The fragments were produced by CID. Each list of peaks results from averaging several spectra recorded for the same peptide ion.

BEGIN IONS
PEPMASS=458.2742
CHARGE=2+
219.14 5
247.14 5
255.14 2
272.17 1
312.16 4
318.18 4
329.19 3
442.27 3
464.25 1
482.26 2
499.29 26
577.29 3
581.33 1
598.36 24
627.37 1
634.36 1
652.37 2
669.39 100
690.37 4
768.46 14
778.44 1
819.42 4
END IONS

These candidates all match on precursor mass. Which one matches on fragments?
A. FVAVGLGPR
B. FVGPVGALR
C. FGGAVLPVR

A. Compare the matched b and y ions: 9 for A, 3 for B and 1 for C.

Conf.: very high, 99%
Ion assignments: 669.39 = y7+, 499.29 = y5+, 598.36 = y6+, 768.46 = y8+, 219.14 = a2+, 247.14 = b2+, 318.18 = b3+, 312.16 = y3-NH3+, 329.19 = y3+, 442.27 = y4+, 652.37 = y7-NH3+, 482.26 = y5-NH3+, 255.14 = y2-NH3+, 272.17 = y2+, 581.33 = y6-NH3+